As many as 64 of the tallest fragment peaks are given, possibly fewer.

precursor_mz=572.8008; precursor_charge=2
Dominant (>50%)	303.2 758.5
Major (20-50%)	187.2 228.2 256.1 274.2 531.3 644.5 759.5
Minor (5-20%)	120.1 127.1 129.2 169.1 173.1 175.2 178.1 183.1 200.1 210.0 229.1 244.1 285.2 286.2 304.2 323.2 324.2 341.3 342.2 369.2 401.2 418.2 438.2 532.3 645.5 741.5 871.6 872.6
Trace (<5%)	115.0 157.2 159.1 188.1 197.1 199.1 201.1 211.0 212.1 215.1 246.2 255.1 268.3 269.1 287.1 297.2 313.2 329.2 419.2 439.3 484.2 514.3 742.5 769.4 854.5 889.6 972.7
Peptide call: GDTINLLDQR
Posterior probability: 0.99
Molecular formula: C47H81N15O18
Calculated monoisotopic mass: 1143.5884 Da
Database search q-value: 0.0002
Precursor neutral mass: 1143.587 Da
Stretches of unproven order: G1-D2
What each peak is: 157.2 -> y1-H2O, 173.1 -> b2, 175.2 -> y1, 246.2 -> a3, 256.1 -> b3-H2O, 274.2 -> b3, 285.2 -> y2-H2O, 286.2 -> y2-NH3, 303.2 -> y2, 369.2 -> b4-H2O, 401.2 -> y3-NH3, 418.2 -> y3, 419.2 -> y3 M+1, 484.2 -> b5-NH3, 514.3 -> y4-NH3, 531.3 -> y4, 532.3 -> y4 M+1, 644.5 -> y5, 645.5 -> y5 M+1, 741.5 -> y6-NH3, 742.5 -> y6-NH3 M+1, 758.5 -> y6, 759.5 -> y6 M+1, 854.5 -> y7-NH3, 871.6 -> y7, 872.6 -> y7 M+1, 972.7 -> y8

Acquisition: Digestion: trypsin. Frag. method: HCD. Fragments were measured at unit resolution, so match them within 0.5 m/z.